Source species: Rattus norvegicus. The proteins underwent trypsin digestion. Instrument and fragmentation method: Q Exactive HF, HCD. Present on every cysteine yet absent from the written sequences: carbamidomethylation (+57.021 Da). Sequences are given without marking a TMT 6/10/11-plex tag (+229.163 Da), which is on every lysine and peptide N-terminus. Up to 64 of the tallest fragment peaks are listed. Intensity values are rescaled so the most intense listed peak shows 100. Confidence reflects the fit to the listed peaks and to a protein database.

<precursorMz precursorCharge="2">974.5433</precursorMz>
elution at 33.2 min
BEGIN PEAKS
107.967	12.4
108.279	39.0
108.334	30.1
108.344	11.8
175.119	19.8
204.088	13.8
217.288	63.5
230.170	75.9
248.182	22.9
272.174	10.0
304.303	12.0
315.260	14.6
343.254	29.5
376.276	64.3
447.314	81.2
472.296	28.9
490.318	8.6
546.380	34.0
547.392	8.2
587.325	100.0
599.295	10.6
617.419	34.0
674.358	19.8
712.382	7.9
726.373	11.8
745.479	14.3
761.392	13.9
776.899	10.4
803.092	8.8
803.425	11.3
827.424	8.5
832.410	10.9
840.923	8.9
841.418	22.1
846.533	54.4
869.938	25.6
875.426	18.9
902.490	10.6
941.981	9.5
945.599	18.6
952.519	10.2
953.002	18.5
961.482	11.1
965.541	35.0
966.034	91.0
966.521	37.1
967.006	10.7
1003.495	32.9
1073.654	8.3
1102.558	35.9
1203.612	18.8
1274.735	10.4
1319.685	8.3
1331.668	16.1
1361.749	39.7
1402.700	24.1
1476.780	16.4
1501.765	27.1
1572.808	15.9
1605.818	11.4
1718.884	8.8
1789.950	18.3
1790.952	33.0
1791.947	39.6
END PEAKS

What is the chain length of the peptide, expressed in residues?
Residues: 14.

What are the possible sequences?
- LEDSSNQVTQAVAK: confident

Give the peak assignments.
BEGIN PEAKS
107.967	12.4 [unassigned]
108.279	39.0 [unassigned]
108.334	30.1 [unassigned]
108.344	11.8 [unassigned]
175.119	19.8 [unassigned]
204.088	13.8 [unassigned]
217.288	63.5 [unassigned]
230.170	75.9 [intact tag]
248.182	22.9 [unassigned]
272.174	10.0 [unassigned]
304.303	12.0 [unassigned]
315.260	14.6 [a1]
343.254	29.5 [b1]
376.276	64.3 [y1]
447.314	81.2 [y2]
472.296	28.9 [b2]
490.318	8.6 [unassigned]
546.380	34.0 [y3]
547.392	8.2 [unassigned]
587.325	100.0 [b3]
599.295	10.6 [unassigned]
617.419	34.0 [y4]
674.358	19.8 [b4]
712.382	7.9 [unassigned]
726.373	11.8 [unassigned]
745.479	14.3 [y5]
761.392	13.9 [b5]
776.899	10.4 [unassigned]
803.092	8.8 [unassigned]
803.425	11.3 [y13^2]
827.424	8.5 [unassigned]
832.410	10.9 [unassigned]
840.923	8.9 [unassigned]
841.418	22.1 [unassigned]
846.533	54.4 [y6]
869.938	25.6 [unassigned]
875.426	18.9 [b6]
902.490	10.6 [unassigned]
941.981	9.5 [unassigned]
945.599	18.6 [y7]
952.519	10.2 [unassigned]
953.002	18.5 [unassigned]
961.482	11.1 [unassigned]
965.541	35.0 [parent-H2O^2]
966.034	91.0 [parent-NH3^2]
966.521	37.1 [unassigned]
967.006	10.7 [unassigned]
1003.495	32.9 [b7]
1073.654	8.3 [y8]
1102.558	35.9 [b8]
1203.612	18.8 [b9]
1274.735	10.4 [y10]
1319.685	8.3 [unassigned]
1331.668	16.1 [b10]
1361.749	39.7 [y11]
1402.700	24.1 [b11]
1476.780	16.4 [y12]
1501.765	27.1 [b12]
1572.808	15.9 [b13]
1605.818	11.4 [y13]
1718.884	8.8 [unassigned]
1789.950	18.3 [unassigned]
1790.952	33.0 [unassigned]
1791.947	39.6 [unassigned]
END PEAKS

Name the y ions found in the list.
y1, y2, y3, y4, y5, y6, y7, y8, y10, y11, y12 and y13.